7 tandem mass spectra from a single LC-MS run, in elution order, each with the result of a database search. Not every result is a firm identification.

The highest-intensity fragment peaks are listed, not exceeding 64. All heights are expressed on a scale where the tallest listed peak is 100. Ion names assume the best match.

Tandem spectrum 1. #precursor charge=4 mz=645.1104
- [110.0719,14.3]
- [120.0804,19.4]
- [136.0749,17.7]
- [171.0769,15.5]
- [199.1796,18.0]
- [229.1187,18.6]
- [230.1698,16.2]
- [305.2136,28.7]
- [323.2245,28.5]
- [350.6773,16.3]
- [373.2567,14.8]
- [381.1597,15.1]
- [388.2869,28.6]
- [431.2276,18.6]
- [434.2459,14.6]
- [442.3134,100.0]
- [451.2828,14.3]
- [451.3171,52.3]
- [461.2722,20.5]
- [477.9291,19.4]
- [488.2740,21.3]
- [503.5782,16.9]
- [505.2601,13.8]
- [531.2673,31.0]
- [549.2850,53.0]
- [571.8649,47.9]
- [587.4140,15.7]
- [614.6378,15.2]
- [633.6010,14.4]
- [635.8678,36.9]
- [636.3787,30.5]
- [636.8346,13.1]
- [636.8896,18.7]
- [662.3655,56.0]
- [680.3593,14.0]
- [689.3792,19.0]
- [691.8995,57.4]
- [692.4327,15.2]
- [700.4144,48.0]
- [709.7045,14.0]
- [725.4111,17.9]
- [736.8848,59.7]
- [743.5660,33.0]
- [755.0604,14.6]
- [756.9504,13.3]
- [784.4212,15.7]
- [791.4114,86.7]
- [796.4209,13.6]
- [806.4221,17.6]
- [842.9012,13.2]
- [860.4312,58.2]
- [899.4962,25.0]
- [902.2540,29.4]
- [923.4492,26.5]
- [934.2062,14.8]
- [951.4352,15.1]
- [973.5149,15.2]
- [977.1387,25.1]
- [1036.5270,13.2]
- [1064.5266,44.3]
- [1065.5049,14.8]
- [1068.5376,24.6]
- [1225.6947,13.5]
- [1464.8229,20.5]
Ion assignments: intact tag 305.2136, y2++ 442.3134, y1 451.3171, b2-H2O 531.2673, b2 549.2850, y4++ 571.8649, y5++ 636.3787, b3 662.3655, y6-NH3++ 691.8995, y6++ 700.4144, y7++ 756.9504, b4 791.4114, a5 923.4492, b5 951.4352, a6 1036.5270, b6 1064.5266
Call: [TMTpro]-EDLEC[Carbamidomethyl]LIQEQMK[TMTpro]K[TMTpro] as its M+1 isotope 0.99
Calculated monoisotopic mass: 2575.4171 Da; Protein match: Gamma-adducin (ADD3, Q9UEY8)

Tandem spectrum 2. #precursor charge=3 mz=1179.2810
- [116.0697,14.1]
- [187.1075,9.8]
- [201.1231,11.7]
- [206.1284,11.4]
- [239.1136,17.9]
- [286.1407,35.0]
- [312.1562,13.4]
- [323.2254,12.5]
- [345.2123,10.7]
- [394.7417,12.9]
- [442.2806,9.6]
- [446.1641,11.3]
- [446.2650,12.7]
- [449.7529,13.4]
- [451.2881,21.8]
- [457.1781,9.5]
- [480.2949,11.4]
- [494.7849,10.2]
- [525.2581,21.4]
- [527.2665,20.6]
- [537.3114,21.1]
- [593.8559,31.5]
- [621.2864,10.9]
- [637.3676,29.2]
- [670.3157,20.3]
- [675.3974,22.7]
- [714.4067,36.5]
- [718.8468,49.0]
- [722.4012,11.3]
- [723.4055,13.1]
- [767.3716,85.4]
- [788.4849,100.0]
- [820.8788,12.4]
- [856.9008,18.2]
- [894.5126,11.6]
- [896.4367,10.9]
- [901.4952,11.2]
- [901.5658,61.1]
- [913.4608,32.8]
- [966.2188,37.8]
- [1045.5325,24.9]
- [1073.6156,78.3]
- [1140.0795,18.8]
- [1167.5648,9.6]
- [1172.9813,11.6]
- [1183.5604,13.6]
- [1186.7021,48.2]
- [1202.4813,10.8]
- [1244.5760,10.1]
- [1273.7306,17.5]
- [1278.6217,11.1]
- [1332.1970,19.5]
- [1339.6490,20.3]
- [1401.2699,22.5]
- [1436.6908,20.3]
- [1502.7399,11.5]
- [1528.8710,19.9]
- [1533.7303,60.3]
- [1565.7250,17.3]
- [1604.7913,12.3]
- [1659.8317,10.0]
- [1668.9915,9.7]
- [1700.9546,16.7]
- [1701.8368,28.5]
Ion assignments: int. VS 187.1075, int. IS 201.1231, int. IGD 286.1407, int. PVD 312.1562, y4 527.2665, int. PPPVDD 621.2864, y11++ 670.3157, b4 675.3974, y12++ 718.8468, y13++ 767.3716, b5 788.4849, y7-NH3 896.4367, b6 901.5658, y7 913.4608, y19++ 1045.5325, b8 1073.6156, b9 1186.7021, b10 1273.7306, y11 1339.6490, y12 1436.6908, b13-H2O 1528.8710, y13 1533.7303, y14 1604.7913, y15 1701.8368
Call: [TMTpro]-EALGIIGDISTATVSTPAPPPVDDSWIQHSR as its M+1 isotope 0.90
Calculated monoisotopic mass: 3533.8327 Da; Protein match: Dynamin-3 (DNM3, Q9UQ16)

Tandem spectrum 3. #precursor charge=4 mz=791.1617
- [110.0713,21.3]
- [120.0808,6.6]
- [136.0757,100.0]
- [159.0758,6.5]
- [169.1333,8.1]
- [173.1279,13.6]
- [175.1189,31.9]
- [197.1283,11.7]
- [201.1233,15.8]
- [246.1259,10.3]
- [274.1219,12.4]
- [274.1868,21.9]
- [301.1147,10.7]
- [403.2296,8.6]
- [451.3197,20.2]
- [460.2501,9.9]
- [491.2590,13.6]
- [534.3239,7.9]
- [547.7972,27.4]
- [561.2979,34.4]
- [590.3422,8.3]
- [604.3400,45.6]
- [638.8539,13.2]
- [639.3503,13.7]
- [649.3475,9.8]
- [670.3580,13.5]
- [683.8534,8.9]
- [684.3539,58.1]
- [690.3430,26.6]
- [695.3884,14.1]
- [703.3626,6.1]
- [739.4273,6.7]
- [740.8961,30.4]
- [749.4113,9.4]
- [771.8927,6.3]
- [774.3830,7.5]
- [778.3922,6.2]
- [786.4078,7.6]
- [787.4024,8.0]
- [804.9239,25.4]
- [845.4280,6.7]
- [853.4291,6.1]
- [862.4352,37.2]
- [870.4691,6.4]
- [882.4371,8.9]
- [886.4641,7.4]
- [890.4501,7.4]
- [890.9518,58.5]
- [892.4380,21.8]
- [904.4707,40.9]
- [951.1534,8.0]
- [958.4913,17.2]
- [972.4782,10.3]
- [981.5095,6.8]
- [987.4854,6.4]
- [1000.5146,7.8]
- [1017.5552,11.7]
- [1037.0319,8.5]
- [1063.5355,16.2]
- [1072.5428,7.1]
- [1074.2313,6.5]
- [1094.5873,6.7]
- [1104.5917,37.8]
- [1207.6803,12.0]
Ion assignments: Y immonium 136.0757, int. TG 159.0758, int. LS-CO 173.1279, y1 175.1189, int. LS 201.1233, int. IC[Carbamidomethyl]-CO 246.1259, int. IC[Carbamidomethyl] 274.1219, y2 274.1868, int. QDG 301.1147, y3 403.2296, y4 460.2501, b5++ 491.2590, b6++ 547.7972, y5 561.2979, b7++ 604.3400, b8++ 684.3539, y6 690.3430, b9++ 740.8961, p-H2O++++ 786.4078, b10++ 804.9239, b11-H2O++ 853.4291, b11++ 862.4352, b12-NH3++ 882.4371, y8-H2O 886.4641, b12++ 890.9518, y8 904.4707, b13++ 972.4782, b5 981.5095, y9 1017.5552, b15-H2O++ 1063.5355, b15++ 1072.5428, b6 1094.5873, y10 1104.5917, b7 1207.6803
Call: [TMTpro]-RNDYQLIC[Carbamidomethyl]IQDGYLSLLTETGEVR as its M+1 isotope 0.99
Calculated monoisotopic mass: 3159.6195 Da; Protein match: Eukaryotic translation initiation factor 5A-2 (EIF5A2, Q9GZV4)

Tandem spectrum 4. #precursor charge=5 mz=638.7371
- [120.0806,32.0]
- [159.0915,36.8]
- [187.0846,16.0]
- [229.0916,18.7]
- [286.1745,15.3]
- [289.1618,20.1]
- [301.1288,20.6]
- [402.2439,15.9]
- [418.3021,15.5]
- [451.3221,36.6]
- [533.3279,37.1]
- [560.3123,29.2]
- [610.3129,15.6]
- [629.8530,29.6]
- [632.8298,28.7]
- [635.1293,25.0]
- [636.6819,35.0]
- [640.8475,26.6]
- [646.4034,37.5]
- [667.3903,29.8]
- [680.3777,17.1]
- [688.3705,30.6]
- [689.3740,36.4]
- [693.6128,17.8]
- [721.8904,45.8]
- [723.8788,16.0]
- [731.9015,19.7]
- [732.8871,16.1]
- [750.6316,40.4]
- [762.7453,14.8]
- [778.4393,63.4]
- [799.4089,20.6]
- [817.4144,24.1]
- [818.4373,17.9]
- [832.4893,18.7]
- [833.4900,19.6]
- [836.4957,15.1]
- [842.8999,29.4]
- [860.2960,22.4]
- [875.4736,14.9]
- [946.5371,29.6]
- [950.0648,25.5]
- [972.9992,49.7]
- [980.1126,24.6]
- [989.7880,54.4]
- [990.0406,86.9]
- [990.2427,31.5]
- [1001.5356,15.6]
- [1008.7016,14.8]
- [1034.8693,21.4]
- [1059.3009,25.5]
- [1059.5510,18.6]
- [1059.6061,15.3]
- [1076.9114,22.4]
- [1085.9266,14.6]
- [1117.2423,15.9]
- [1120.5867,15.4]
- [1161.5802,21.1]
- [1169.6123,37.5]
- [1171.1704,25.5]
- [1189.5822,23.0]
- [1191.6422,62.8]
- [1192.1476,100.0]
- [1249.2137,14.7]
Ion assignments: W immonium 159.0915, y2 289.1618, y3 402.2439, b1 418.3021, b2 533.3279, y5 560.3123, y13++ 629.8530, b3 646.4034, y14++ 680.3777, y7 688.3705, y7 M+1 689.3740, y16++ 778.4393, y8-H2O 799.4089, y8 817.4144, b4 832.4893, b4 M+1 833.4900, b5 946.5371, y10 1001.5356, b6 1059.6061, y12-H2O 1169.6123
Call: [TMTpro]-LDLWNLNNDTEVPTASVAIEGASALNR as its M+2 isotope 0.98
Calculated monoisotopic mass: 3186.6482 Da; Protein match: Cytoplasmic dynein 1 intermediate chain 1 (DYNC1I1, O14576)

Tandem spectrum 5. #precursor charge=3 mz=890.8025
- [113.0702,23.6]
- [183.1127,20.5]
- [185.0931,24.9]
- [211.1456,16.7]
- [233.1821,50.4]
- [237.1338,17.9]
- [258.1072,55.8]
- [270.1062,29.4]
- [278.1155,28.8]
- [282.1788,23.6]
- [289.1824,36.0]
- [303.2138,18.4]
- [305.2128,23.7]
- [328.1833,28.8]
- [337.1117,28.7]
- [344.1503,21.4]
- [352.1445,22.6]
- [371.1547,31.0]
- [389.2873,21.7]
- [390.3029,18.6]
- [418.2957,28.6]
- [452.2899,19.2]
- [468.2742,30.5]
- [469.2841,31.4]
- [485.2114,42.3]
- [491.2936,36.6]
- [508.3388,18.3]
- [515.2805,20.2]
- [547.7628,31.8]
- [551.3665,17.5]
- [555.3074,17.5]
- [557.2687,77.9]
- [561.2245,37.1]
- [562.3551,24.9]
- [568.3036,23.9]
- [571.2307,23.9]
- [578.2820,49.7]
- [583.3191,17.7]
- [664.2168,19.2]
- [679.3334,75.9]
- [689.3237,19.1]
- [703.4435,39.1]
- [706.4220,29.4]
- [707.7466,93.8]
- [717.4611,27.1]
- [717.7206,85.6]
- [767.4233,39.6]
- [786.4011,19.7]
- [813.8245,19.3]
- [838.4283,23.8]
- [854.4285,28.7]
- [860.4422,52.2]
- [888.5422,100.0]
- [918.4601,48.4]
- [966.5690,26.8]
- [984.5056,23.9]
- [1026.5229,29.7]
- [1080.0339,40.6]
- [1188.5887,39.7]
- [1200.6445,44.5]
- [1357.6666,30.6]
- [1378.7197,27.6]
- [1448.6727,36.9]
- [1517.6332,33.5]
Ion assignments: intact tag 305.2128, b1 468.2742, y9-H2O++ 469.2841, b2 555.3074, b5-H2O 838.4283, b6 984.5056, b17++ 1080.0339, y12 1200.6445, b9 1357.6666
Call: [TMTpro]-YSSDVQEMILSSATADRIPIAV 0.70

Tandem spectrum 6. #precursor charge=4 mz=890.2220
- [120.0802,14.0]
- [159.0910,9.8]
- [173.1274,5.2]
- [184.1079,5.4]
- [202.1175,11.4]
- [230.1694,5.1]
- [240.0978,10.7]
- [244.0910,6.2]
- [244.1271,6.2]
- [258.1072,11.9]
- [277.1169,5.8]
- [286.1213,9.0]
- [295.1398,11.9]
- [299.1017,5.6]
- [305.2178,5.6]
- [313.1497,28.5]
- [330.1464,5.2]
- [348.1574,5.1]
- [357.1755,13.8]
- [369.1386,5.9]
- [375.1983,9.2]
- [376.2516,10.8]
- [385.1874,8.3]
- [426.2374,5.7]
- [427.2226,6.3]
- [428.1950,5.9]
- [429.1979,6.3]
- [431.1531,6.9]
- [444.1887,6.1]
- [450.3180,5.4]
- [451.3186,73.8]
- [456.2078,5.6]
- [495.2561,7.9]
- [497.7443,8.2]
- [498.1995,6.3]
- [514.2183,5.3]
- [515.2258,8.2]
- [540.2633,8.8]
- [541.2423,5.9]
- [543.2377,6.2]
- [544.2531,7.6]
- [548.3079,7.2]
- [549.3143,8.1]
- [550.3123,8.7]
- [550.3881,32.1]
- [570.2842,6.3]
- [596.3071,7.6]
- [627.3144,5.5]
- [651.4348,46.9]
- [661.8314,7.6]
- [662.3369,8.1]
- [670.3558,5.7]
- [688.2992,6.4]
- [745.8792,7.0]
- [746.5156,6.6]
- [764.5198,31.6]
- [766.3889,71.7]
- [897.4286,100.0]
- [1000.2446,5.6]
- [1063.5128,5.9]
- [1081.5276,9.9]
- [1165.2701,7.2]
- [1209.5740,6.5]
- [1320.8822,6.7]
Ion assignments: W immonium 159.0910, int. DQ 244.0910, int. PSQ-H2O 295.1398, int. PSQ 313.1497, int. DQL 357.1755, b1 376.2516, int. PSQI 426.2374, int. WED 431.1531, int. MPSQ 444.1887, y1 451.3186, b3 550.3123, y2 550.3881, y3 651.4348, y4-H2O 746.5156, y4 764.5198, b5 766.3889, b6 897.4286, b8-H2O 1063.5128, b9 1209.5740
Call: [TMTpro]-ASSTDMPSQISVVNVDQLWEDSVLTVK[TMTpro] as its M+1 isotope 0.90
Calculated monoisotopic mass: 3555.8628 Da; Protein match: Protein AHNAK2 (AHNAK2, Q8IVF2)

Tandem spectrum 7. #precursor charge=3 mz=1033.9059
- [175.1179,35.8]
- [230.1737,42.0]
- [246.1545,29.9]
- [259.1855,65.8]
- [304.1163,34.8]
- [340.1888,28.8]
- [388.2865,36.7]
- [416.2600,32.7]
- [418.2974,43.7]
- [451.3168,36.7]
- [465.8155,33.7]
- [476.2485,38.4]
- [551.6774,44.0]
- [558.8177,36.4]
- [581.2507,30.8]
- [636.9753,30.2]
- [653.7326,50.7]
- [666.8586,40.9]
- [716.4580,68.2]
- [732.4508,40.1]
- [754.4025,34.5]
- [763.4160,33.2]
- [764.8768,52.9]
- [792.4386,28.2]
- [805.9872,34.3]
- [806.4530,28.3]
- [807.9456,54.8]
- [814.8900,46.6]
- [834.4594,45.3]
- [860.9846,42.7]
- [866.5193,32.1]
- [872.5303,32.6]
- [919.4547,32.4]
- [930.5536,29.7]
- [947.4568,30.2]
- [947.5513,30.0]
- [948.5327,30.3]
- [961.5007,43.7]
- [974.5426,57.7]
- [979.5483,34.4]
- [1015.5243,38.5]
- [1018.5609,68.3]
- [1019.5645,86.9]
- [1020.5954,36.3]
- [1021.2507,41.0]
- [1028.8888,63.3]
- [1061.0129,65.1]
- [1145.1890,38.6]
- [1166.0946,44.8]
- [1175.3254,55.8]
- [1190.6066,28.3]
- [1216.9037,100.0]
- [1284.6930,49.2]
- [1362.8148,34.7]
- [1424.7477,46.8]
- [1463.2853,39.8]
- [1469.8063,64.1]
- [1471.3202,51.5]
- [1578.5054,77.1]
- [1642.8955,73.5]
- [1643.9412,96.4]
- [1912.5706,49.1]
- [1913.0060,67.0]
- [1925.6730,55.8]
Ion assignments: y1 451.3168, b5 716.4580, y12++ 807.9456, y13-H2O++ 834.4594, b8 1019.5645, y22++ 1284.6930
Call: [TMTpro]-GVAALTSDPAVQAIVLDTASDVLDK[TMTpro] + a sodium ion in place of a proton (+21.982 Da) (site open) 0.25

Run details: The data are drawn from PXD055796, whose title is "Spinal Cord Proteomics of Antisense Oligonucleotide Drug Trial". This sample is of Homo sapiens origin. Sample details: run type: fraction series; material: spinal cord tissue; extract: high-pH reversed-phase peptide fraction; fraction: 86. For digestion, trypsin was used. Data were collected with HCD fragmentation on Orbitrap Astral.